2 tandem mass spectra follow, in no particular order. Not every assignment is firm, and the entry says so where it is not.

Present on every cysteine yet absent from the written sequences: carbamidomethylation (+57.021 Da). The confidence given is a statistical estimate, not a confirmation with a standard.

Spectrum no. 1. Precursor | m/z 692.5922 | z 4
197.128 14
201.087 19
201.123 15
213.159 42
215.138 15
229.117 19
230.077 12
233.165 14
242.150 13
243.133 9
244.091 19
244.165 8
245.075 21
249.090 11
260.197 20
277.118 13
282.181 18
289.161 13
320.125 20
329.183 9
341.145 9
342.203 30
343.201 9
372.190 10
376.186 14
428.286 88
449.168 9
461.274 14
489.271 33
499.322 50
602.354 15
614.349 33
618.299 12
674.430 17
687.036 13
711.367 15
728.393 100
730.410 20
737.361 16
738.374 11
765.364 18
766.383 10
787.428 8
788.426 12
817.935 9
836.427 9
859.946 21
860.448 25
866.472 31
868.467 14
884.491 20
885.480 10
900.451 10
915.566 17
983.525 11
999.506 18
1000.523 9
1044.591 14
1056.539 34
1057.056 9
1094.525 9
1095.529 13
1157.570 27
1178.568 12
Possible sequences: {"IVEFLQGFDEITAM[+15.9949]TGDGVNDAPALK": "75%", "IVEFLQGYDEITAMTGDGVNDAPALK": "20%"}
Labelled peaks (first sequence):
| m/z | ion |
|---|---|
| 197.128 | int IT-H2O |
| 201.123 | int VE-CO |
| 213.159 | b_2+ |
| 215.138 | int IT |
| 229.117 | int VE |
| 230.077 | int ND |
| 242.150 | int LQ |
| 243.133 | int EI |
| 245.075 | int DE |
| 249.090 | int M[+15.9949]T |
| 260.197 | y_2+ |
| 277.118 | int EF |
| 282.181 | int PAL |
| 320.125 | int GFD |
| 342.203 | b_3+ |
| 376.186 | int VEF |
| 428.286 | y_4+ |
| 449.168 | int GFDE |
| 461.274 | a_4+ |
| 489.271 | b_4+ |
| 499.322 | y_5+ |
| 602.354 | b_5+ |
| 614.349 | y_6+ |
| 711.367 | y_7-NH3+ |
| 728.393 | y_7+ |
| 730.410 | b_6+ |
| 787.428 | b_7+ |
| 866.472 | y_9-H2O+ |
| 884.491 | y_9+ |
| 999.506 | y_10+ |
| 1056.539 | y_11+ |
| 1157.570 | y_12+ |
| 1178.568 | b_10+ |

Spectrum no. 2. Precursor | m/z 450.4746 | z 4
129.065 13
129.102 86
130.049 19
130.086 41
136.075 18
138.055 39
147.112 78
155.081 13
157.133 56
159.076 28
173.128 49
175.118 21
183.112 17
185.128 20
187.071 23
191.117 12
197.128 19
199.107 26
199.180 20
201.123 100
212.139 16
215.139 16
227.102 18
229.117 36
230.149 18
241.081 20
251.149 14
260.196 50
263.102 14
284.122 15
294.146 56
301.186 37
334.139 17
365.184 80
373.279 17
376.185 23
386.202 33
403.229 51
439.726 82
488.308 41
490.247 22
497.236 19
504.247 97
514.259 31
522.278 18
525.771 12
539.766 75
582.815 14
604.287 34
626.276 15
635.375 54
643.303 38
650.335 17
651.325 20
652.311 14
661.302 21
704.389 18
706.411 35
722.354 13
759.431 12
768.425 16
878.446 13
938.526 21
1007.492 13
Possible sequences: {"DLQHRLDEAENLAM[+15.9949]K": "70%", "DLQHRLDEAEQVAM[+15.9949]K": "30%"}
Labelled peaks (first sequence):
| m/z | ion |
|---|---|
| 129.102 | y_1-H2O+ |
| 130.086 | y_1-NH3+ |
| 147.112 | y_1+ |
| 201.123 | a_2+ |
| 229.117 | b_2+ |
| 230.149 | y_2-CH4SO+ |
| 294.146 | y_2+ |
| 301.186 | y_3-CH4SO+ |
| 365.184 | y_3+ |
| 439.726 | b_7++ |
| 504.247 | b_8++ |
| 522.278 | int HRLD |
| 539.766 | b_9++ |
| 604.287 | b_10++ |
| 650.335 | b_5+ |
| 661.302 | b_11++ |
| 878.446 | b_7+ |
| 1007.492 | b_8+ |
Probably co-isolated: KGEAQEAFDILK [z=3] - y_2+ 260.196, y_3+ 373.279, b_4+ 386.202, y_4+ 488.308, b_5+ 514.259, y_5+ 635.375, b_6+ 643.303, y_6+ 706.411

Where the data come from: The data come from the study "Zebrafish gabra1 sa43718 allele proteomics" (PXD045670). Material from Danio rerio was analysed. TCA precipitation, PreOmics iST tryptic digestion, C18 nanoLC (180 min gradient), Q Exactive Plus DDA top10 positive mode, label-free spectral counts. Sample conditions: material: whole brain homogenate. Proteolysis was carried out with trypsin.